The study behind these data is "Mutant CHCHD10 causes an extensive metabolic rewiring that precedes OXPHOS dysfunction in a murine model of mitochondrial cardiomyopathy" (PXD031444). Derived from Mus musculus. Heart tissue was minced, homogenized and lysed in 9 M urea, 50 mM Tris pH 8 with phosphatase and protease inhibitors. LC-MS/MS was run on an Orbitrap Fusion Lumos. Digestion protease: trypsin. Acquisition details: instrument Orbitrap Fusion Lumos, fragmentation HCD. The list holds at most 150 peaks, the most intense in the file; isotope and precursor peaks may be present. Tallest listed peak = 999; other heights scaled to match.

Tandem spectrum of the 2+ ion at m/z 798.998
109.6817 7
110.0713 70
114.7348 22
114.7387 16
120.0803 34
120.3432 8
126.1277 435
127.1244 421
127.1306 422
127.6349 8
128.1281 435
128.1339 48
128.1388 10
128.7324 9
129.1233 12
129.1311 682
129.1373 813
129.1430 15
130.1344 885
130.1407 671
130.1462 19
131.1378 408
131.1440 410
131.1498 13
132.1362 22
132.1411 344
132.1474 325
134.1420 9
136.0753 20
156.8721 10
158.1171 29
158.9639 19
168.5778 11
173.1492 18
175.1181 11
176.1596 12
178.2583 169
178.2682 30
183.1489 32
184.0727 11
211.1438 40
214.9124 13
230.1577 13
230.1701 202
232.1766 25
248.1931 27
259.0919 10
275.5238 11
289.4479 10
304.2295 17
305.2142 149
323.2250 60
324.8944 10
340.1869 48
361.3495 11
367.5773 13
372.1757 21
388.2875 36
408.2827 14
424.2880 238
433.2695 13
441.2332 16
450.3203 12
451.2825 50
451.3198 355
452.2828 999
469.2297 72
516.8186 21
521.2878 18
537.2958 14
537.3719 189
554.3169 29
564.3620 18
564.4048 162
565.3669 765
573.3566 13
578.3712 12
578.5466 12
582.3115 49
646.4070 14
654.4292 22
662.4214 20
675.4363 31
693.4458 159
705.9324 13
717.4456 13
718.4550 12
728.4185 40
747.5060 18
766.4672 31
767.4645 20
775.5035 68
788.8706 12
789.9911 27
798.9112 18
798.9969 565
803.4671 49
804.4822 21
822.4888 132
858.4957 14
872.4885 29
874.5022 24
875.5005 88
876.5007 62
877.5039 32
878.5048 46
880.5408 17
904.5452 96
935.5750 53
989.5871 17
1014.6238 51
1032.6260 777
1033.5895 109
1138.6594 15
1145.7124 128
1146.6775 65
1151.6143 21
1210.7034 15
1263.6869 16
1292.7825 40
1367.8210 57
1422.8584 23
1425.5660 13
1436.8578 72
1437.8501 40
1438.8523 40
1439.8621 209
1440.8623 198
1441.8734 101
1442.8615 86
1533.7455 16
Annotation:
* 451.3198 = y1+
* 564.4048 = y2+
* 693.4458 = y3+
* 822.4888 = y4+
* 935.5750 = y5+
* 1032.6260 = y6+
* 516.8186 = y6++
* 1145.7124 = y7+
* 573.3566 = y7++
* 452.2828 = b1+
* 565.3669 = b2+
* 662.4214 = b3+
* 775.5035 = b4+
* 904.5452 = b5+
* 1033.5895 = b6+
* 1146.6775 = b7+
* 675.4363 = y3-H2O+
* 804.4822 = y4-H2O+
* 1014.6238 = y6-H2O+
* 424.2880 = a1+
* 537.3719 = a2+
* 747.5060 = a4+
* 789.9911 = prec-H2O++
* 798.9969 = prec++
* 183.1489 = int. IP-CO
* 211.1438 = int. IP
* 259.0919 = int. EE
* 340.1869 = int. PLE
* 372.1757 = int. LEE
* 469.2297 = int. PLEE
* 582.3115 = int. PLEEL
* 120.0803 = immonium F
* 305.2142 = intact tag
* 126.1277 = reporter
* 127.1244 = reporter
* 127.1306 = reporter
* 128.1281 = reporter
* 128.1339 = reporter
* 128.1388 = reporter
* 129.1311 = reporter
* 129.1373 = reporter
* 129.1430 = reporter
* 130.1344 = reporter
* 130.1407 = reporter
* 130.1462 = reporter
* 131.1378 = reporter
* 131.1440 = reporter
* 131.1498 = reporter
* 132.1362 = reporter
* 132.1411 = reporter
* 132.1474 = reporter
* 134.1420 = reporter
Assignment: [+304.2071]-FIPLEELK[+304.2071] - confident, 99%
Modifications: a TMTpro tag on the N-terminus and a TMTpro tag on K8; Chemical formula: C64[13C]14H127N11[15N]4O19; Calculated mass: 1595.9784 Da; Explained intensity: 82%; From protein: Thymocyte nuclear protein 1 (Thyn1, Q91YJ3); Location: 173-180; Species: Mus musculus; Residues whose order the peaks leave open: none